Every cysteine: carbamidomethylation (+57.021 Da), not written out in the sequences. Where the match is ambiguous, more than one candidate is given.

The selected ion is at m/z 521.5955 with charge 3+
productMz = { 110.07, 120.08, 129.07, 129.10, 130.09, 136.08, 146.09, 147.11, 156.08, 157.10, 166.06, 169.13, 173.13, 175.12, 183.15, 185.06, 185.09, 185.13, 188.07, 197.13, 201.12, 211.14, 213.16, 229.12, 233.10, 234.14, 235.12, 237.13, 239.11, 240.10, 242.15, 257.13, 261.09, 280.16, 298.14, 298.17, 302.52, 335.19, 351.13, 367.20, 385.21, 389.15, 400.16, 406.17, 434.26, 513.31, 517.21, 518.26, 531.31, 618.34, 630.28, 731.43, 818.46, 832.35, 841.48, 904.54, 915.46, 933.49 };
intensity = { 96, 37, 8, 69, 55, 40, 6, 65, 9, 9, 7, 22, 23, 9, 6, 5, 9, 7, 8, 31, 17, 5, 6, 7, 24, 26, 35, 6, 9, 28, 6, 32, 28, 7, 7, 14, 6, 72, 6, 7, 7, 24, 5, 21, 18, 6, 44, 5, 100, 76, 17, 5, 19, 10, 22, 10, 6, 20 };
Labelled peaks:
y1: 147.11
y2: 234.14
y3: 335.19
y4: 434.26
y5: 531.31
y6: 618.34
y7: 731.43
y8: 818.46
y9: 933.49
b2: 261.09
b3: 389.15
b4: 517.21
b5: 630.28
b7: 832.35
y1-H2O: 129.10
y1-NH3: 130.09
a2: 233.10
internal SP-CO: 157.10
internal PV-CO: 169.13
internal SL-CO: 173.13
internal SP: 185.09
internal PV: 197.13
internal SL: 201.12
internal ID: 229.12
internal QI: 242.15
internal QQ: 257.13
Peptide: MEQQIDSLSPVTSK (prob. 99%)
PTMs: none; Chemical formula: C65H111N17O25S; Monoisotopic mass: 1561.7658 Da; Share of listed intensity explained: 65%; Bond coverage: 12 of 13; Protein match: Polyribonucleotide nucleotidyltransferase (pnp, A0A4Y4B6L8); Residues: 402-415; Precursor neutral mass: 1561.765 Da; Order taken from the database: M1-E2

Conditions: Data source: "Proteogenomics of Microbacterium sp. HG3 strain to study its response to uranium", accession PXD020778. Source species: Microbacterium sp. Sample details: strain: HG3. The proteins were cleaved with trypsin. Note that the instrument was Q Exactive HF.